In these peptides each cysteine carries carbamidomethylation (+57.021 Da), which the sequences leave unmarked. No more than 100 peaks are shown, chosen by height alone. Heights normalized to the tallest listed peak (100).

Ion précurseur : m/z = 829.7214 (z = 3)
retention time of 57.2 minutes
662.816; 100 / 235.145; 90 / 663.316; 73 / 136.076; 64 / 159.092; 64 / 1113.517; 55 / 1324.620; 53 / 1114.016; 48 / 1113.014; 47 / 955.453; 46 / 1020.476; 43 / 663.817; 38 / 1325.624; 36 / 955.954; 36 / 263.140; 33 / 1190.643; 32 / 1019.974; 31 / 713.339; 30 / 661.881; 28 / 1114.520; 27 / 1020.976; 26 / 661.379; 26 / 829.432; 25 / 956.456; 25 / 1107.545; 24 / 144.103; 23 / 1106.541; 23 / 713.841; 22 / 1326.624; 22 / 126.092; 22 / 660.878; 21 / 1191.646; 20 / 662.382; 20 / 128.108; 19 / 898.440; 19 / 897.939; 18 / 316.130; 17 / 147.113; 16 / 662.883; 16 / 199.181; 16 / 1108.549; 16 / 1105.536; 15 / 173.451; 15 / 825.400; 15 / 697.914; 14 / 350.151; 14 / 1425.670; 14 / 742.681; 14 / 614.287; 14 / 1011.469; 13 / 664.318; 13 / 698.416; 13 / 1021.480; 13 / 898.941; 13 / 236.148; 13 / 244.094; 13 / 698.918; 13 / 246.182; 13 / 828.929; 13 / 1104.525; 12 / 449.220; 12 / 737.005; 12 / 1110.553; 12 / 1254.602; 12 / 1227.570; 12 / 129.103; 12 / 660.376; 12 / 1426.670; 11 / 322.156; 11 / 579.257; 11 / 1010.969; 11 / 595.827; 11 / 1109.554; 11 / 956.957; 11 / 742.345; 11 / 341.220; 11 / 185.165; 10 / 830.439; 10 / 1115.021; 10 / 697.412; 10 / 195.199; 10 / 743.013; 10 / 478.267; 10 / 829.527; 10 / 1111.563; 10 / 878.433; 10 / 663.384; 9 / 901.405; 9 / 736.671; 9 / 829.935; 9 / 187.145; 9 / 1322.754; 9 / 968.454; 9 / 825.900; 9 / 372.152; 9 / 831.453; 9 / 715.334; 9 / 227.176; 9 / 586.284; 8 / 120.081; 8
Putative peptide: VYWEDGAQITPPHDSGIMDEVK
How sure: 0.99
Formula: C110H163N27O37S | Calculated mass: 2486.1424 Da | Explained intensity: 66% | Bond coverage: 10 of 21 | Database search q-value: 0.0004 | Neutral mass: 2486.142 Da | Order not shown by the fragments: V1-Y2, G6-I9, P12-D14, S15-E20
What each peak is:
* 662.816 = y(12)++
* 235.145 = a(2)
* 663.316 = y(12)++ M+1
* 136.076 = immonium Y
* 159.092 = immonium W
* 1113.517 = y(20)++ M+1
* 1324.620 = y(12)
* 1114.016 = y(20)++ M+2
* 1113.014 = y(20)++
* 955.453 = y(18)++
* 1020.476 = y(19)++ M+1
* 663.817 = y(12)++ M+2
* 1325.624 = y(12) M+1
* 955.954 = y(18)++ M+1
* 263.140 = b(2)
* 1019.974 = y(19)++
* 713.339 = y(13)++
* 1114.520 = y(20)++ M+3
* 1020.976 = y(19)++ M+2
* 956.456 = y(18)++ M+2
* 713.841 = y(13)++ M+1
* 1326.624 = y(12) M+2
* 898.440 = y(17)++ M+1
* 897.939 = y(17)++
* 316.130 = int. WE
* 147.113 = y(1)
* 825.400 = y(15)-NH3++
* 350.151 = int. YW
* 1425.670 = y(13)
* 742.681 = y(20)+++ M+1
* 614.287 = y(11)++
* 1011.469 = y(19)-H2O++ M+1
* 664.318 = y(12)++ M+3
* 1021.480 = y(19)++ M+3
* 898.941 = y(17)++ M+2
* 236.148 = a(2) M+1
* 244.094 = int. DGA
* 246.182 = y(2)
* 449.220 = b(3)
* 1227.570 = y(11)
* 129.103 = y(1)-H2O
* 1426.670 = y(13) M+1
* 322.156 = int. YW-CO
* 1010.969 = y(19)-H2O++
* 956.957 = y(18)++ M+3
* 742.345 = y(20)+++
* 743.013 = y(20)+++ M+2
* 878.433 = y(8)
* 825.900 = y(15)-NH3++ M+1
* 372.152 = int. DGAQ

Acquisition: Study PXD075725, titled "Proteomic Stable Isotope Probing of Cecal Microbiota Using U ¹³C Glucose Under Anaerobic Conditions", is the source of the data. Sample details: organism: mouse cecal microbiota; treatment: 100% U-13C glucose labelling; medium: deoxygenated M9 medium with 0.3 g/L sodium thioglycolate; setting: anaerobic incubation. The proteins had been digested by trypsin. Instrument: Orbitrap Fusion Lumos; fragmentation: HCD.